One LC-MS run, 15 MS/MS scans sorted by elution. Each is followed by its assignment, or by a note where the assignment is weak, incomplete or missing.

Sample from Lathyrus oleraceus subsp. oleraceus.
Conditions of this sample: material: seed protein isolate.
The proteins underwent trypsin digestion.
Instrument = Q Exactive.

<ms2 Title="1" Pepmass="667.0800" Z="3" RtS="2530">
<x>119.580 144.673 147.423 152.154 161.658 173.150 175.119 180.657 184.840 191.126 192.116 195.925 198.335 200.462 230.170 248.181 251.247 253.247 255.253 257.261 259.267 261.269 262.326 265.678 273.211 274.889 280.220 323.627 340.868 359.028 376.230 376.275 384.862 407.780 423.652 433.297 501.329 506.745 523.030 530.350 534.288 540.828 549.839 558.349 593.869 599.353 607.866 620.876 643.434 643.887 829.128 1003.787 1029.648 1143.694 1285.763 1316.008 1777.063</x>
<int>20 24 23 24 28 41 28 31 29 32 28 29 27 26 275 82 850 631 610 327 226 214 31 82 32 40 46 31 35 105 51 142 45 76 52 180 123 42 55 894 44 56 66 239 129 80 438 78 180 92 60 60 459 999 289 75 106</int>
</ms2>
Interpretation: [TMT6plex]-K[TMT6plex]LNTNNAAALPGK[TMT6plex] (0.99)
Mass error: -0.6 ppm
Observed mass: 1998.218 Da
Termini: one end was not made by the enzyme
Fragment annotation: cleaved tag (230.170), y3²⁺ (265.678), y1 (376.275), b3²⁺ (407.780), y2 (433.297), y3 (530.350), b7-NH3²⁺ (599.353), b7²⁺ (607.866), y4 (643.434), b5 (1029.648), b6 (1143.694), b8 (1285.763)

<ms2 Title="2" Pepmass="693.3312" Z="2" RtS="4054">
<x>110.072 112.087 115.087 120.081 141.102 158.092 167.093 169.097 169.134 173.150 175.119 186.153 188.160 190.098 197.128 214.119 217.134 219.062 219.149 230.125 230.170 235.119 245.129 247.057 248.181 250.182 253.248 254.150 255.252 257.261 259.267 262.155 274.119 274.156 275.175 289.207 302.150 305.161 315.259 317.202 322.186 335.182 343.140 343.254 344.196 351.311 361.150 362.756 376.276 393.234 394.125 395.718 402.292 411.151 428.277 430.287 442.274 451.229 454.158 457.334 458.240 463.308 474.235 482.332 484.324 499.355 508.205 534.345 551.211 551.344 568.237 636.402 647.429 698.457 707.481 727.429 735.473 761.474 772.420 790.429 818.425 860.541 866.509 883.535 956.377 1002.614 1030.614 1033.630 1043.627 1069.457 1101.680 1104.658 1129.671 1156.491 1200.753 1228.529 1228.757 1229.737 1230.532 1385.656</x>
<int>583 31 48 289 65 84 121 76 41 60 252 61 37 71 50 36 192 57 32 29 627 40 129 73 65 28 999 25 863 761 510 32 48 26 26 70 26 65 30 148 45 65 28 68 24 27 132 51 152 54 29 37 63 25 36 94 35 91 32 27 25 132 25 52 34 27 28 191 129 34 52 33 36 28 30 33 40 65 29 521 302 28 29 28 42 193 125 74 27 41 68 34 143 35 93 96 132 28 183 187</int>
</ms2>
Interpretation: [+229.1629]-SISN[-17.0265]GFPC[+45.9877]FR (0.35)
Observed mass: 1384.648 Da
Fragment annotation: imm(R-NH3) (112.087), imm(F) (120.081), y1-NH3 (158.092), y1 (175.119), cleaved tag (230.170), a1 (289.207), y2-NH3 (305.161), b1 (317.202), y2 (322.186), a2 (402.292), b2 (430.287), y3-NH3 (454.158), y4-NH3 (551.211), y4 (568.237), a6 (790.429), b6 (818.425), y8 (956.377), y9 (1069.457), prec (1385.656)

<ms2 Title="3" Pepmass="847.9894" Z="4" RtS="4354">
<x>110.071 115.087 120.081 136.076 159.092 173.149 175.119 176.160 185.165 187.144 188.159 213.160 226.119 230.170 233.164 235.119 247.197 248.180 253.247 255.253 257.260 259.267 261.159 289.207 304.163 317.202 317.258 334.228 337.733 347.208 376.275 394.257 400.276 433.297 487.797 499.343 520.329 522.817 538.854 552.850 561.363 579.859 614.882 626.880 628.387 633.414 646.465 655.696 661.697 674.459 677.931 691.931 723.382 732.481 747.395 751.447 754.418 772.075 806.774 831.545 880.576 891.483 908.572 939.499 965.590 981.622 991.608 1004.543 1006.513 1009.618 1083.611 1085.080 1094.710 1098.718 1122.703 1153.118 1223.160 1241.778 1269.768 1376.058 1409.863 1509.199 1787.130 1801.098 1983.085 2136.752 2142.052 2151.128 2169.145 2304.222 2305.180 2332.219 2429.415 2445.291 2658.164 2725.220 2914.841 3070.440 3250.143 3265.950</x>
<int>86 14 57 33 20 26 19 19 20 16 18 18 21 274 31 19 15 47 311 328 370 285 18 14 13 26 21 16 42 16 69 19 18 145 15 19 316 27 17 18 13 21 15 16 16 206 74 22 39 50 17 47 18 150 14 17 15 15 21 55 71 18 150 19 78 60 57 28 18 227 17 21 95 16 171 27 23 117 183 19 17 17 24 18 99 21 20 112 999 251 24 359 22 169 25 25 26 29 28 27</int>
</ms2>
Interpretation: [TMT6plex]-SK[TMT6plex]PHTIFLPQHTDADYILVVLSGK[TMT6plex] with a sodium ion in place of a proton (+21.982 Da); the site is not settled (0.90)
Observed mass: 3387.928 Da
Fragment annotation: imm(H) (110.071), imm(F) (120.081), imm(Y) (136.076), internal LV-CO (185.165), internal LV (213.160), internal PQ (226.119), cleaved tag (230.170), internal IF-CO (233.164), internal PH (235.119), internal IF (261.159), a1 (289.207), b1 (317.202), b2²⁺ (337.733), y1 (376.275), y2 (433.297), y3 (520.329), b6-H2O²⁺ (552.850), b7-NH3²⁺ (626.880), y4 (633.414), a2 (646.465), b13³⁺ (661.697), b2 (674.459), b8²⁺ (691.931), y5 (732.481), y6 (831.545), a4 (880.576), y14²⁺ (891.483), b4 (908.572), a5 (981.622), b5-H2O (991.608), b5 (1009.618), b15²⁺ (1085.080), a6 (1094.710), b6 (1122.703), b17²⁺ (1223.160), a7 (1241.778), b7 (1269.768), b13 (1983.085), b15-H2O (2151.128), b15 (2169.145), a16 (2304.222), b16 (2332.219), b17 (2445.291)

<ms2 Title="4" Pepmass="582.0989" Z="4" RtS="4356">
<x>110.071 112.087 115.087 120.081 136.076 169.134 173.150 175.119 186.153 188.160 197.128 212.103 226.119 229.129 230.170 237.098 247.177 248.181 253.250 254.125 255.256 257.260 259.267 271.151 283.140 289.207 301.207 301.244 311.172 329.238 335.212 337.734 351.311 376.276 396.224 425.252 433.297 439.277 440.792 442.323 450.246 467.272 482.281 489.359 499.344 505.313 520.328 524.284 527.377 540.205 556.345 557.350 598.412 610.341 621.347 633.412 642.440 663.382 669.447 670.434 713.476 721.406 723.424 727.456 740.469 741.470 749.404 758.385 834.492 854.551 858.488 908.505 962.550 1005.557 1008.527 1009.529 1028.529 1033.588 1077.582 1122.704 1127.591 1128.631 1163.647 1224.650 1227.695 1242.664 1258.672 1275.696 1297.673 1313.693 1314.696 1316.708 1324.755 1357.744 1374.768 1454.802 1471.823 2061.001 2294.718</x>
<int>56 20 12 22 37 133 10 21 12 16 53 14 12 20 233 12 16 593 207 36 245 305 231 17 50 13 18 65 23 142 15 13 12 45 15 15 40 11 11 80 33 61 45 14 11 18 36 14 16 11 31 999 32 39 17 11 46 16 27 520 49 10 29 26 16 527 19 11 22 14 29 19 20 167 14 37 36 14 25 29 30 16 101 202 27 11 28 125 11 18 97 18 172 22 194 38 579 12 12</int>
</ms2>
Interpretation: [TMT6plex]-DLVLGK[TMT6plex]EVVNHTEGK[TMT6plex] (0.35); or [TMT6plex]-IVDRLGVVWGM[Oxidation]LNHLK[TMT6plex] via the M+1 peak (0.20); or [TMT6plex]-IVDRLGVVW[Oxidation]GMLNHLK[TMT6plex] via the M+1 peak (0.10)
Observed mass: 2324.366 Da
Fragment annotation, assuming the first: imm(H) (110.071), cleaved tag (230.170), y1 (376.276), y2 (433.297), internal VVNH (450.246), b3 (557.350), a4 (642.440), y4 (663.382), b4 (670.434), b5 (727.456), y9-NH3 (1224.650)

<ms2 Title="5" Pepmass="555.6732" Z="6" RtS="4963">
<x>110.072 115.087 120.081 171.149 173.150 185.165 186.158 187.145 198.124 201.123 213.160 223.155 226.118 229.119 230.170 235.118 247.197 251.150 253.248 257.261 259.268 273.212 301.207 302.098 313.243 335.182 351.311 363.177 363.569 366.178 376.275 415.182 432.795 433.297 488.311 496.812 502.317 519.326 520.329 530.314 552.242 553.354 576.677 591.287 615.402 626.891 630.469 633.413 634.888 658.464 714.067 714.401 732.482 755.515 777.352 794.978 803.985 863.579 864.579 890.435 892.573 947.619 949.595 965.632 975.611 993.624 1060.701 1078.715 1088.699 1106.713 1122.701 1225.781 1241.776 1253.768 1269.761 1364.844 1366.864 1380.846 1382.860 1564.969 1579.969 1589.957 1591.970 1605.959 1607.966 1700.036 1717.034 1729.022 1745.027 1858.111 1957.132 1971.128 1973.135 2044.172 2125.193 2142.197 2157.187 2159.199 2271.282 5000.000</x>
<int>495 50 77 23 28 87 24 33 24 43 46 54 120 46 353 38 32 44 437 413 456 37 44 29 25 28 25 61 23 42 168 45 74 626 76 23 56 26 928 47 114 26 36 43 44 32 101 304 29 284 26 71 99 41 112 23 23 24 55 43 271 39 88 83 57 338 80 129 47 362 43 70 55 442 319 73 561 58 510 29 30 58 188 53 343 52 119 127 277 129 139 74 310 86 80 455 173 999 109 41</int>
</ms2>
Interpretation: [TMT6plex]-AK[TMT6plex]PHTIFLP[Oxidation]QHIDADLILVVLSGK[TMT6plex] (0.50); or [TMT6plex]-AK[TMT6plex]PHTIFLPQH[Oxidation]IDADLILVVLSGK[TMT6plex] (0.15)
The peaks do not settle the modification site.
Observed mass: 3327.996 Da
Fragment annotation, assuming the first: imm(H) (110.072), imm(F) (120.081), internal LV-CO (185.165), internal LS (201.123), internal LV (213.160), internal HI-CO (223.155), internal ID (229.119), cleaved tag (230.170), internal PH (235.118), internal HI (251.150), a1 (273.212), b1 (301.207), internal DAD (302.098), internal HID (366.178), y1 (376.275), internal IDAD (415.182), y2 (433.297), b5-H2O²⁺ (488.311), y3-H2O (502.317), y3 (520.329), y4-H2O (615.402), a2 (630.469), y4 (633.413), b2 (658.464), y5 (732.482), b3 (755.515), a4 (864.579), b4 (892.573), a5 (965.632), b5-H2O (975.611), b5 (993.624), a6 (1078.715), b6-H2O (1088.699), b6 (1106.713), a7 (1225.781), b7 (1253.768), b8 (1366.864), a10 (1579.969), b10-H2O (1589.957), b10 (1607.966), a11 (1717.034), b11 (1745.027), b12 (1858.111), b13 (1973.135), b14 (2044.172), b15 (2159.199)

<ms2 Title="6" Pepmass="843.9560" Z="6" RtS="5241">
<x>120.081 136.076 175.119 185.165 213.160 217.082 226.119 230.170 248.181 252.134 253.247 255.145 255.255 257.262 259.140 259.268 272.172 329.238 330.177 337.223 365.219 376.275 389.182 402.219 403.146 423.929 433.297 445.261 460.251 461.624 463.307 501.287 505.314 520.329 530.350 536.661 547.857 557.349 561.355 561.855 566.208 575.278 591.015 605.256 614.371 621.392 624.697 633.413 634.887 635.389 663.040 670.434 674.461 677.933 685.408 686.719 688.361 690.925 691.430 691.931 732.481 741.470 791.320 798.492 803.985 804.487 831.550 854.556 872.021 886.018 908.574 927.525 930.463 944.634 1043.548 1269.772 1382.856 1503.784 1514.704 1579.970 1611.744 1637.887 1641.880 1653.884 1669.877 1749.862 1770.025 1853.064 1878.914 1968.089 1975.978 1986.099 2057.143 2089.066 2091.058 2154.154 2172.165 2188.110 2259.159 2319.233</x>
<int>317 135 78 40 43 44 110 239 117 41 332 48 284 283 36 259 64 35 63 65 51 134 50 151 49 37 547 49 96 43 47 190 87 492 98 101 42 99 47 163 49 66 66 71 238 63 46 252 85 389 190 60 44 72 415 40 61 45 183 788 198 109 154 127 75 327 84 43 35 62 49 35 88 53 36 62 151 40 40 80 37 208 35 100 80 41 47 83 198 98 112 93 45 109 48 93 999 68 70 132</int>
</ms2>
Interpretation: [+229.1629]-K[+229.1629]AYSTFDANGNSFLASVQTSHNISSTAHRC[+45.9877]HYILVVLSGK[+229.1629] via the M+1 peak (0.30); or [+229.1629]-K[+229.1629]AYSTFDAN[+0.9840]GNSFLASVQTSHNISSTAHRC[+45.9877]HYILVVLSGK[+229.1629] (0.20)
Either deamidation, or the instrument picked a heavier isotope.
Observed mass: 5057.692 Da (M+1 peak)
Fragment annotation, assuming the first: imm(F) (120.081), imm(Y) (136.076), cleaved tag (230.170), y1 (376.275), y2 (433.297), y3 (520.329), y4 (633.413), y5 (732.481), y6 (831.550), y7 (944.634)

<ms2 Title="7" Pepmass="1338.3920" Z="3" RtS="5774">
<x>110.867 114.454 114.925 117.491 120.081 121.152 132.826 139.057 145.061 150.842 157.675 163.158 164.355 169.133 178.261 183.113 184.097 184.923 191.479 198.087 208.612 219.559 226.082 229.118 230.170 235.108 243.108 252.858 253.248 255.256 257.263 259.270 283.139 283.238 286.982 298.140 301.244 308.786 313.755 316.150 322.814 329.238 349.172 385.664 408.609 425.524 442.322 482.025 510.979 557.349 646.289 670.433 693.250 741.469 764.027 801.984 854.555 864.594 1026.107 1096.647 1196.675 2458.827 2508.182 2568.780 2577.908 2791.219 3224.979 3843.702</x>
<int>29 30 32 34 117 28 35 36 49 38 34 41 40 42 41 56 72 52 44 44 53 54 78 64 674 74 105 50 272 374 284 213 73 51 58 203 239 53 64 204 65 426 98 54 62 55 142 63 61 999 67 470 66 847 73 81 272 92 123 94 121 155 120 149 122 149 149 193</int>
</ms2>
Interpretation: [TMT6plex]-EVVISIDPYEVFQDAEWALLIGAK[TMT6plex]PRGPGVER via the M+1 peak (0.45); or [TMT6plex]-EVVISIDPYEVFQ[Deamidated]DAEWALLIGAK[TMT6plex]PRGPGVER (0.10)
Either deamidation, or the instrument picked a heavier isotope.
Observed mass: 4012.154 Da (M+1 peak)
Fragment annotation, assuming the first: imm(F) (120.081), cleaved tag (230.170), b3 (557.349), b4 (670.433), y20²⁺ (1196.675)

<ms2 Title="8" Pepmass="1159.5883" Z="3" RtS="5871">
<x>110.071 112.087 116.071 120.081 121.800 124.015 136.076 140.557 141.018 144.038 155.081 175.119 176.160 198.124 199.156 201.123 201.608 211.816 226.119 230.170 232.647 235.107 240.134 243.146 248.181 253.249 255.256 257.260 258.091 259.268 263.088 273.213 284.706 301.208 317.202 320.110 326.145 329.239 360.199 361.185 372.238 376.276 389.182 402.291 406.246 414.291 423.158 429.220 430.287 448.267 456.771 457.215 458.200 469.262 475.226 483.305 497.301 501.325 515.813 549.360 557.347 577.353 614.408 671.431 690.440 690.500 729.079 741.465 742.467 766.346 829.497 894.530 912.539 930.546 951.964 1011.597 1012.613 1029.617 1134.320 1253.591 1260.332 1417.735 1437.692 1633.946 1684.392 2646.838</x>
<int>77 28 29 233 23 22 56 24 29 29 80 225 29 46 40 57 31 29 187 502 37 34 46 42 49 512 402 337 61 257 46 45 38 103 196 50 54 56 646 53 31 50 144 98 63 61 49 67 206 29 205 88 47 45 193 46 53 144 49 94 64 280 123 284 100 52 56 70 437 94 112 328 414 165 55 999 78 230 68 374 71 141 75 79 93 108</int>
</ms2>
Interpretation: [TMT6plex]-ALSLGASTVMMGSFLAGSLEAPGAYVYQN[Deamidated]GQR (0.85)
Mass error: +3.2 ppm
Observed mass: 3475.743 Da
Fragment annotation: imm(R-NH3) (112.087), imm(F) (120.081), imm(Y) (136.076), internal PG (155.081), y1 (175.119), internal LS (201.123), internal APG (226.119), cleaved tag (230.170), internal SF (235.107), internal MM (263.088), a1 (273.213), b1 (301.208), internal MMG (320.110), y3 (360.199), internal PGAY (389.182), b2 (414.291), y4-H2O (457.215), y4-NH3 (458.200), y4 (475.226), b3 (501.325), b4 (614.408), b5 (671.431), b6 (742.467), y6 (766.346), b7 (829.497), b8-H2O (912.539), b8 (930.546), b9-H2O (1011.597), b9 (1029.617), y11 (1253.591), b13-H2O (1417.735)

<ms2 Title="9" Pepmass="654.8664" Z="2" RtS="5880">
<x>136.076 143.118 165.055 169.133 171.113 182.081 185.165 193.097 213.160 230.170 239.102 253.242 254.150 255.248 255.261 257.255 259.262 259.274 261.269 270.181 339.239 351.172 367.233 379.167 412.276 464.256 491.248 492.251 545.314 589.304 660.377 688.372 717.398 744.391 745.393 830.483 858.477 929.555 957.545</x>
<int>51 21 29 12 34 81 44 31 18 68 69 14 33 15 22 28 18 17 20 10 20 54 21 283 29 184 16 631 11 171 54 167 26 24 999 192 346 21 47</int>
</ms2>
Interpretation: [+229.1629]-C[+45.9877]IPVGLVIGY (0.90)
Observed mass: 1307.718 Da
Fragment annotation: imm(Y) (136.076), internal GL-CO (143.118), internal GL (171.113), y1 (182.081), internal LV-CO (185.165), internal LV (213.160), cleaved tag (230.170), y2 (239.102), internal PVG (254.150), internal VGL (270.181), a1 (351.172), internal IPVG (367.233), b1 (379.167), a2 (464.256), b2 (492.251), b3 (589.304), a4 (660.377), b4 (688.372), a5 (717.398), b5 (745.393), a6 (830.483), b6 (858.477), a7 (929.555), b7 (957.545)

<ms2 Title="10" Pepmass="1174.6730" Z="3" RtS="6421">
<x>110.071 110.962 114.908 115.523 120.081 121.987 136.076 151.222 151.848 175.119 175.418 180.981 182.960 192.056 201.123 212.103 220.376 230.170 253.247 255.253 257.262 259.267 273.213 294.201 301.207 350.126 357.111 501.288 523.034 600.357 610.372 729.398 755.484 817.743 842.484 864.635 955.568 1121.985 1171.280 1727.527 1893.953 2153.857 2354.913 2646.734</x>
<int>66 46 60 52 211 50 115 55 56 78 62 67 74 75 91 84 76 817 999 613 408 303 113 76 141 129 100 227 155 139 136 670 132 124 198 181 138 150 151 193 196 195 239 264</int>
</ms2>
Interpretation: [TMT6plex]-AAEVEILNSFQLLTAK[TMT6plex]PVVYLINMTER via the M+1 peak (0.85)
Observed mass: 3520.997 Da (M+1 peak)
Fragment annotation: imm(F) (120.081), imm(Y) (136.076), y1 (175.119), cleaved tag (230.170), a1 (273.213), b1 (301.207), b3 (501.288), b4 (600.357), b5 (729.398), b6 (842.484), b7 (955.568)

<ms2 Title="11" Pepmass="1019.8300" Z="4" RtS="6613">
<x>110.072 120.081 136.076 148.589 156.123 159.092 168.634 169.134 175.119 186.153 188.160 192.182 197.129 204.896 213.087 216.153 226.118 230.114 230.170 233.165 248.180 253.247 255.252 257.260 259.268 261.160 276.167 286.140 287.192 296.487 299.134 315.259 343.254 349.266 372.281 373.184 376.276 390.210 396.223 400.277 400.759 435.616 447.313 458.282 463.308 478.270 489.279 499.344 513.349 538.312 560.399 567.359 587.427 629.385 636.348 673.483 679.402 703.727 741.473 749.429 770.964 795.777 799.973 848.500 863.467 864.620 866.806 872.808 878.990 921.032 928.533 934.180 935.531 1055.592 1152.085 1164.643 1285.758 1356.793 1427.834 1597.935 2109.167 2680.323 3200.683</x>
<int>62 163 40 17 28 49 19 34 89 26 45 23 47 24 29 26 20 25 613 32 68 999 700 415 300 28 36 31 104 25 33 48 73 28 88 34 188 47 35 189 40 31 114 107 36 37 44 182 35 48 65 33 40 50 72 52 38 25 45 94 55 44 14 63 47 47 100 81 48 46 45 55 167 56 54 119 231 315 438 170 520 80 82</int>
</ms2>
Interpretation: [TMT6plex]-K[TMT6plex]PDFEPIAAIGIEIWTM[Oxidation]QDGILFDNILIAK[TMT6plex] via the M+1 peak (0.60); or [TMT6plex]-K[TMT6plex]PDFEPIAAIGIEIW[Oxidation]TMQDGILFDNILIAK[TMT6plex] via the M+1 peak (0.25)
The peaks do not settle the modification site.
Observed mass: 4075.291 Da (M+1 peak)
Fragment annotation, assuming the first: imm(F) (120.081), imm(W) (159.092), cleaved tag (230.170), internal DGI (286.140), y1 (376.276), y2 (447.313), b5²⁺ (538.312), y3 (560.399), b1 (587.427), y4 (673.483), b10²⁺ (770.964), b7 (1285.758), b8 (1356.793), b9 (1427.834), b11 (1597.935)

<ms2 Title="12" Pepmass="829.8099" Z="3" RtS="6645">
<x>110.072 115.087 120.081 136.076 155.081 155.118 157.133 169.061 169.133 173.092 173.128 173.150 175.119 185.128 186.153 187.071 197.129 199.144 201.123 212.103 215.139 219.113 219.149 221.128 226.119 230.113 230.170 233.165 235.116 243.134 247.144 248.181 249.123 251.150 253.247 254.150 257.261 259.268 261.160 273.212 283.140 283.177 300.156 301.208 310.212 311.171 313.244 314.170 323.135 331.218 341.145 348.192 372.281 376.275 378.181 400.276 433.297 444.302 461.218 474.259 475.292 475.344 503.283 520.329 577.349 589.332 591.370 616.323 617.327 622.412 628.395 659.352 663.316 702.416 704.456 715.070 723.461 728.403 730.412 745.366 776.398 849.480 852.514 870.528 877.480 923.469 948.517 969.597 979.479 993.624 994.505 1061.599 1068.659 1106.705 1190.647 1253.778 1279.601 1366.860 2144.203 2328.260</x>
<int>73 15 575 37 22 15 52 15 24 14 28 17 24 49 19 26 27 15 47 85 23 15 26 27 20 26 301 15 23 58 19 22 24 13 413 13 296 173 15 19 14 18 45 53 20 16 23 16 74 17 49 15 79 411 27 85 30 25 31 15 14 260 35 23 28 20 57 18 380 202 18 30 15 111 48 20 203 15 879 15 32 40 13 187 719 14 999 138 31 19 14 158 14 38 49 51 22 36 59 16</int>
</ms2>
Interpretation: [+229.1629]-AVCNLFALEGATVVFTFVK[+229.1629] (0.90)
Observed mass: 2486.408 Da
Fragment annotation: imm(F) (120.081), internal AT-H2O (155.081), internal AL-CO (157.133), internal EG-H2O (169.061), internal AT (173.092), internal TV-CO (173.128), internal AL (185.128), internal EG (187.071), internal VV (199.144), internal TV (201.123), internal GAT-H2O (212.103), internal LE-CO (215.139), internal FA (219.113), internal VF-CO (219.149), internal FT-CO (221.128), internal GAT (230.113), cleaved tag (230.170), internal LF-CO (233.165), internal LE (243.134), internal VF (247.144), internal FT (249.123), internal LF (261.160), a1 (273.212), internal LEG (300.156), b1 (301.208), internal ALE (314.170), internal VFT (348.192), a2 (372.281), y1 (376.275), b2 (400.276), a3 (475.292), y2 (475.344), b3 (503.283), a4 (589.332), b4 (617.327), y3 (622.412), a5 (702.416), y4 (723.461), b5 (730.412), a6 (849.480), y5-H2O (852.514), y5 (870.528), b6 (877.480), b7 (948.517), y6 (969.597), b8 (1061.599), y7 (1068.659), b9 (1190.647)

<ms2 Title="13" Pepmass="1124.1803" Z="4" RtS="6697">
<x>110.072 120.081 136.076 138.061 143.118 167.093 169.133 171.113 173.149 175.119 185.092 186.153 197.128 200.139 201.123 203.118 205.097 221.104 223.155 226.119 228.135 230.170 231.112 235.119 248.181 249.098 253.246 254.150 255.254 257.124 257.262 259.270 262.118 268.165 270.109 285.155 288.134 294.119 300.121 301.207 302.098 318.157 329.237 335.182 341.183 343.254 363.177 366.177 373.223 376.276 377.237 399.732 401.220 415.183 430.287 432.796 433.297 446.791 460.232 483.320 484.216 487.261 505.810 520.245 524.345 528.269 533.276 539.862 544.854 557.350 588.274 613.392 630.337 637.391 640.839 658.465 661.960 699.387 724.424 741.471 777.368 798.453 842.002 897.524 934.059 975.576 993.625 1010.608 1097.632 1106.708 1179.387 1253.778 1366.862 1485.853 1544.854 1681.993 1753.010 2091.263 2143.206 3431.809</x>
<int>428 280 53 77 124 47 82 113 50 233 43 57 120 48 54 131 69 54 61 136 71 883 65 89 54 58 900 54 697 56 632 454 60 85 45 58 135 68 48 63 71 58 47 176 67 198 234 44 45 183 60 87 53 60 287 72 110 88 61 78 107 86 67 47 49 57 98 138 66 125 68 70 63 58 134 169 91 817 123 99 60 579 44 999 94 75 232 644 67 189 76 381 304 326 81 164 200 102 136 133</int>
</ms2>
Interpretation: [TMT6plex]-AK[TMT6plex]PHTIFLPQHIDADLILVVLSGK[TMT6plex]AILTVLSPNDR via the M+1 peak (0.90)
Observed mass: 4492.692 Da (M+1 peak)
Fragment annotation: imm(H) (110.072), imm(F) (120.081), y1 (175.119), cleaved tag (230.170), b1 (301.207), internal DAD (302.098), internal PQH (363.177), internal HID (366.177), internal IDAD (415.183), b4²⁺ (446.791), y4-NH3 (484.216), b6-H2O²⁺ (544.854), y5 (588.274), b2 (658.465), b5 (993.625), b6 (1106.708), b7 (1253.778), b8 (1366.862), y14-H2O (1681.993), b15 (2143.206)

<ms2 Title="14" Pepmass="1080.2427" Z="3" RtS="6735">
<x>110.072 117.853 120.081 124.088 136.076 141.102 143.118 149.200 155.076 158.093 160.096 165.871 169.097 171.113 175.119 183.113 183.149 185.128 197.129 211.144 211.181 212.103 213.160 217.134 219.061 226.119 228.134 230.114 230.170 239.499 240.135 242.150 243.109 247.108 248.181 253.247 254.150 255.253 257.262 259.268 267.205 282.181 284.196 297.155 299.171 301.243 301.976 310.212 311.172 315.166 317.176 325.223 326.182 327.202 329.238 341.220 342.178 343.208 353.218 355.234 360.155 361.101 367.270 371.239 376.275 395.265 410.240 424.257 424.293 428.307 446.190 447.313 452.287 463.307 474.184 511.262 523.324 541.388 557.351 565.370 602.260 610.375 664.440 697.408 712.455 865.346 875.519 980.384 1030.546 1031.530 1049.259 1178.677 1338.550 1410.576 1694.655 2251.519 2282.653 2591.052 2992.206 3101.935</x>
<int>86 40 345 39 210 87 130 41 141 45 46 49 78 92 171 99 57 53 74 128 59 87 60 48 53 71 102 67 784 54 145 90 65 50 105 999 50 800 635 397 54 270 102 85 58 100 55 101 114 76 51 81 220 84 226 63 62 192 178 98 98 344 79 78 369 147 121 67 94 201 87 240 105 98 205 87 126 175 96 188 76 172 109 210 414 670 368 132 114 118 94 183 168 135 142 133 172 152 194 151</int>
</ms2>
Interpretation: [+229.1629]-VVLGNYFGVPC[+45.9877]N[+0.9840]LVTILQGFESYAK[+229.1629] via the M+2 peak (0.65); or [+229.1629]-VVLGNYFGVPC[+45.9877]NLVTILQ[+0.9840]GFESYAK[+229.1629] via the M+2 peak (0.15); or [+229.1629]-VVLGNYFGVPC[+45.9877]NLVTILQGFESYAK[+229.1629] via the M+3 peak (0.10)
Either deamidation, or the instrument picked a heavier isotope.
Observed mass: 3237.706 Da (M+2 peak)
Fragment annotation, assuming the first: imm(F) (120.081), imm(Y) (136.076), cleaved tag (230.170), internal GVP (254.150), internal LQG (299.171), a1 (301.243), b1 (329.238), internal ILQ (355.234), y1 (376.275), b2 (428.307), y2 (447.313), b3 (541.388), y3 (610.375), y4 (697.408), b5 (712.455), b6 (875.519), y7 (1030.546), b9 (1178.677)

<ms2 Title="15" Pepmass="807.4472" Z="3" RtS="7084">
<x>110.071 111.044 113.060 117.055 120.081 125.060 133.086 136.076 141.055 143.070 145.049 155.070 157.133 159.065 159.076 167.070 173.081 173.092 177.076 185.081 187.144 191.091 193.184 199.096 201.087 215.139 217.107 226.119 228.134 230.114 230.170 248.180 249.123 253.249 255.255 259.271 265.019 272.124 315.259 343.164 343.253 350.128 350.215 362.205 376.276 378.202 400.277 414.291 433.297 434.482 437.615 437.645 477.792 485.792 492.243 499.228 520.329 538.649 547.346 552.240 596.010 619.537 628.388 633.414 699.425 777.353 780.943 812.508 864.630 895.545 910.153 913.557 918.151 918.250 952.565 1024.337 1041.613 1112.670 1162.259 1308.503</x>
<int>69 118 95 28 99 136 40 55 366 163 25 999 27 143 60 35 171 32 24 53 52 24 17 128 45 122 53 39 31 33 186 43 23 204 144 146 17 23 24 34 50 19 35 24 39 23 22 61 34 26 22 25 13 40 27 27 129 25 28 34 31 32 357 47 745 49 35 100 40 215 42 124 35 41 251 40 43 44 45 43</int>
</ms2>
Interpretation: [TMT6plex]-IAVDAITGAAIATAAEFINYLT[Dehydrated] (0.60); or [TMT6plex]-IAVDAITGAAIAT[Dehydrated]AAEFINYLT (0.15); or [TMT6plex]-IAVDAITGAAIATAAE[Dehydrated]FINYLT (0.10)
The peaks do not settle the modification site.
Observed mass: 2419.320 Da
Fragment annotation, assuming the first: imm(F) (120.081), imm(Y) (136.076), y2 (215.139), internal TGA (230.114), cleaved tag (230.170), internal AAE (272.124), a1 (315.259), b1 (343.253), y3 (378.202), b2 (414.291), y4 (492.243), b4 (628.388), b5 (699.425), b6 (812.508), b7-H2O (895.545), b7 (913.557), b8-H2O (952.565), b9 (1041.613)